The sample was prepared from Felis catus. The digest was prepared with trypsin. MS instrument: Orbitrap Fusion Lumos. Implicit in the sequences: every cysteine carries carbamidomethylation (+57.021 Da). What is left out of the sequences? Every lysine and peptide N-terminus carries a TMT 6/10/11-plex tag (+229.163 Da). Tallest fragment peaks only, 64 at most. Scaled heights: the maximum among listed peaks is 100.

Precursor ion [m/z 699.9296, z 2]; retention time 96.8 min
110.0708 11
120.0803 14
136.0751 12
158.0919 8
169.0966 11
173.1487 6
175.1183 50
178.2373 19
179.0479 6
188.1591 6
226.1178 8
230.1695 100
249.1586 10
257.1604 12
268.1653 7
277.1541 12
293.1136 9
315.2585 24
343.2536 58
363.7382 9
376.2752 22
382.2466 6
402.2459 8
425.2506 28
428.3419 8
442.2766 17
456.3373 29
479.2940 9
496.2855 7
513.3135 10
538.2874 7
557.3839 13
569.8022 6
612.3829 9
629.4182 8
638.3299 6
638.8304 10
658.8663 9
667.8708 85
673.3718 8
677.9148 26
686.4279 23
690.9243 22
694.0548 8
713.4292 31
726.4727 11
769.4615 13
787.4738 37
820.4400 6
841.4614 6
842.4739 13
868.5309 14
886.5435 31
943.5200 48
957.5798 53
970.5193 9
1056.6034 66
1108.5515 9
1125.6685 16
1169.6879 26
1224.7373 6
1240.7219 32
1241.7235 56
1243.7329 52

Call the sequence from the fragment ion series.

Taking the precursor at m/z 699.9296 with its charge of 2+, we get a neutral mass of 1397.845 Da.

y series, read from the C-terminus, starting from water plus a proton (19.018):
y1 175.1183: +156.1005 = R
y(n) 442.2766: +267.1583 = a gap (residues unknown)
y(n) 513.3135: +71.0369 = A
y(n) 612.3829: +99.0694 = V
y(n) 713.4292: +101.0463 = T
y(n) 842.4739: +129.0447 = E
y(n) 943.5200: +101.0461 = T
y(n) 1056.6034: +113.0834 = L/I
The whole peptide (MH+) lies 342.25 above the last y ion, matching L/I with the terminal +229.16

Reading the b ions from the N-terminus, with a proton (1.007) as the start:
b1 343.2536: +342.2463 = L/I with the terminal +229.16
b2 456.3373: +113.0837 = L/I
b3 557.3839: +101.0466 = T
b4 686.4279: +129.0440 = E
b5 787.4738: +101.0459 = T
b6 886.5435: +99.0697 = V
b7 957.5798: +71.0363 = A
b9 1125.6685: +168.0887 = perhaps A + P (order unknown)
b10 1224.7373: +99.0688 = V
Mass difference, last b ion to MH+ minus H2O: 156.10 = R

Together the steps give LLTETVA(168.0887 Da)VR, with each open stretch written as its mass. Each L may be isoleucine.

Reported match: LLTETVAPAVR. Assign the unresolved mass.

The gap of 168.0887 is PA, calculated 168.090.
Calculated mass 1397.845 Da; observed 1397.845 Da.

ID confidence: almost certain, 99%
Peak labels:
y1-NH3	158.09
AP internal	169.10
y1	175.12
intact tag	230.17
y5++	257.16
VAP internal	268.17
a1	315.26
b1	343.25
y4-NH3	425.25
a2	428.34
y4	442.28
b2	456.34
y5-NH3	496.29
y5	513.31
b3	557.38
y6	612.38
b4	686.43
prec-H2O++	690.92
y7	713.43
b5-H2O	769.46
b5	787.47
y8	842.47
b6-H2O	868.53
b6	886.54
y9	943.52
b7	957.58
y10	1056.60
b9	1125.67
b10	1224.74